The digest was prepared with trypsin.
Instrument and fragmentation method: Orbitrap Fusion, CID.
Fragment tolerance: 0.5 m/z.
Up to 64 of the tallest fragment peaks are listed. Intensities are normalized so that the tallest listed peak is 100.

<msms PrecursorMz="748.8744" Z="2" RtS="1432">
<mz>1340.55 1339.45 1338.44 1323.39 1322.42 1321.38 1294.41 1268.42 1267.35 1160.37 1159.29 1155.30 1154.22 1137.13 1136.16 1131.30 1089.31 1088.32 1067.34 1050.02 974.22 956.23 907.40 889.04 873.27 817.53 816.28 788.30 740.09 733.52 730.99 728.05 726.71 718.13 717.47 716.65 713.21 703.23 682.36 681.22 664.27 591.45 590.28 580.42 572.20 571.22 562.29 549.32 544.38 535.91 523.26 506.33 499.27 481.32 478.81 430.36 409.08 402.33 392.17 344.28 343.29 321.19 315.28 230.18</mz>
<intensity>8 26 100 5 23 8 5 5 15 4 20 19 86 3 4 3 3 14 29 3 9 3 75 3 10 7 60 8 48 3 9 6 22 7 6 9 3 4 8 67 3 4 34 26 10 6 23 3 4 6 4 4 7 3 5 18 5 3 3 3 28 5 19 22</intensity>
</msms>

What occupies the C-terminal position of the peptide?
The residue is arginine (R).

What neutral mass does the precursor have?
First m/z − 1.00728, then × 2: 1495.734 Da.

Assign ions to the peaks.
| m/z | ion |
|---|---|
| 315.28 | a1 |
| 343.29 | b1 |
| 392.17 | y3-17 |
| 402.33 | a2 |
| 409.08 | y3 |
| 430.36 | b2 |
| 523.26 | y4 |
| 562.29 | a3 |
| 572.20 | b3-18 |
| 590.28 | b3 |
| 591.45 | b3 isotope |
| 664.27 | y6-17 |
| 681.22 | y6 |
| 682.36 | y6 isotope |
| 740.09 | parent-18^2+ |
| 788.30 | a5 |
| 816.28 | b5 |
| 873.27 | b6 |
| 907.40 | y8 |
| 956.23 | b7-18 |
| 974.22 | b7 |
| 1067.34 | y9 |
| 1088.32 | b8 |
| 1089.31 | b8 isotope |
| 1154.22 | y10 |
| 1155.30 | y10 isotope |
| 1159.29 | b9 |
| 1160.37 | b9 isotope |
| 1322.42 | b10 |
| 1323.39 | b10 isotope |

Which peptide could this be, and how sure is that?
[TMT6plex]-ISC[Carbamidomethyl]PEGTNAYR (99%)

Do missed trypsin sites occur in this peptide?
It has none.

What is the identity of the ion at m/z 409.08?
m/z 409.08 corresponds to y3, i.e. the last 3 residues (AYR), charge 1+.

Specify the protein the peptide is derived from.
Lithostathine-1-alpha (REG1A, P05451), residues 34 to 44 (shared; other genes: 1).